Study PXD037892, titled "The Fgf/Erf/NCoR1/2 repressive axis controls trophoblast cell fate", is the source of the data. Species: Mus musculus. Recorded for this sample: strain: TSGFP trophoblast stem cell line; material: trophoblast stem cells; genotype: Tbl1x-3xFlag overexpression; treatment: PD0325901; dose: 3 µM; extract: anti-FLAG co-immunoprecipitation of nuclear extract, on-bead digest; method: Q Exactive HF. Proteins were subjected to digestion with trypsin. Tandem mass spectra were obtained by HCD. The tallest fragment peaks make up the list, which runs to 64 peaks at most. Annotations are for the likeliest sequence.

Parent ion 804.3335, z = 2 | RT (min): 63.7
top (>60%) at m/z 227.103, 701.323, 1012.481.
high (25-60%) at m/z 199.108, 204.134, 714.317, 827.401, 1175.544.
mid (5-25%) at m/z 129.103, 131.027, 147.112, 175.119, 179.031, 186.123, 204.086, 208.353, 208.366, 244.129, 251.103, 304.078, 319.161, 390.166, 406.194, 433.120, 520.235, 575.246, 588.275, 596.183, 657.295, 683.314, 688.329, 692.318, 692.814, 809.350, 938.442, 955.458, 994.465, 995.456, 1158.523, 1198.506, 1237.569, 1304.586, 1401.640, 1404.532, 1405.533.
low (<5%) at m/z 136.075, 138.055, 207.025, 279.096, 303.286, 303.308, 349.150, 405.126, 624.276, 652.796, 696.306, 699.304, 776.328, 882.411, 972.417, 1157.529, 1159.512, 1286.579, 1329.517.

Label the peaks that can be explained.
y(1) +K 147.112
y(2) +G 204.134
y(3) +D 319.161
y(4) +S 406.194
y(5) +N 520.235
y(6) +H 657.295
y(7) +G 714.317
y(8) +L 827.401
y(9) +Q 955.458
y(10) +G 1012.481
y(11) +Y 1175.544
y(11)++ 588.275
y(12) +E 1304.586
y(12)++ 652.796
y(13) +P 1401.640
y(13)++ 701.323
b(2) +GC(+45.99) 207.025
b(3) +P 304.078
b(4) +E 433.120
b(5) +Y 596.183
b(13) 1404.532
y(1)-H2O 129.103
y(2)-H2O 186.123
y(7)-H2O 696.306
y(7)-NH3++ 349.150
y(10)-H2O 994.465
y(10)-NH3 995.456
y(11)-H2O 1157.529
y(11)-NH3 1158.523
y(12)-H2O 1286.579
y(13)-H2O++ 692.318
y(13)-NH3++ 692.814
a(2) 179.031
a(4) 405.126
int PE-CO 199.108
int PE 227.103
int PEY 390.166
int PEYGQ 575.246
int PEYGQL 688.329
Y immonium 136.075
b(13) isotope 1405.533

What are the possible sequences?
GC(+45.99)PEYGQLGHNSDGK [99%]

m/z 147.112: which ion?
Peak m/z 147.112 -> y(1): the last residue (K), charge 1+.

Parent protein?
Protein RCC2 (Rcc2, Q8BK67), residues 277 to 291.

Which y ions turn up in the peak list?
y1, y2, y3, y4, y5, y6, y7, y8, y9, y10, y11, y12 and y13.